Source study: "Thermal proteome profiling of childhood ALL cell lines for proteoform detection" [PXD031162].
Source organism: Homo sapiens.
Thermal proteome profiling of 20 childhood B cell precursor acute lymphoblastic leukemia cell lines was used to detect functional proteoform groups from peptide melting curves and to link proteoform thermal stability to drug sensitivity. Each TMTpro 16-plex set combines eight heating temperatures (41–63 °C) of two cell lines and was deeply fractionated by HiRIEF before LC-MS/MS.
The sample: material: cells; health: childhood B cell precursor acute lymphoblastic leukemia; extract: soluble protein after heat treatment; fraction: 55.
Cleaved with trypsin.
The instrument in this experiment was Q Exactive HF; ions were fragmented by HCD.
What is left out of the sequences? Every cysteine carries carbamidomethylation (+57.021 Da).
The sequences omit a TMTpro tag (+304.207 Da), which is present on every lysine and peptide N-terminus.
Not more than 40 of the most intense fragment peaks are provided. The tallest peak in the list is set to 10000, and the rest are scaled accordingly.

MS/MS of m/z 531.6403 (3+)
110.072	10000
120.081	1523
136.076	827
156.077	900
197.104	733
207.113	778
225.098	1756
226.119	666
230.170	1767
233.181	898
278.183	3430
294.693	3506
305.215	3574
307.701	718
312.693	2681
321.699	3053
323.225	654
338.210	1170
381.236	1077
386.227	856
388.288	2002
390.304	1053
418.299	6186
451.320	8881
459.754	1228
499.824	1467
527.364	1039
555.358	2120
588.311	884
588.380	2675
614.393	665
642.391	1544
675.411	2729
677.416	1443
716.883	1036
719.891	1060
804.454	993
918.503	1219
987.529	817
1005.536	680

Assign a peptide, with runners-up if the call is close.
LHSFESHK (high)

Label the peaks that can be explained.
{"imm(H)": 110.072, "imm(F)": 120.081, "internal-HS-28": 197.104, "internal-HS": 225.098, "b2^2+": 278.183, "y2^2+": 294.693, "tag ion": 305.215, "b3-18^2+": 312.693, "b3^2+": 321.699, "y3^2+": 338.210, "b4-18^2+": 386.227, "a1": 390.304, "b1": 418.299, "y1": 451.320, "b5^2+": 459.754, "a2": 527.364, "b2": 555.358, "y7^2+": 588.311, "y2": 588.380, "a3": 614.393, "b3": 642.391, "y3": 675.411, "y4": 804.454, "b5": 918.503, "b6-18": 987.529, "b6": 1005.536}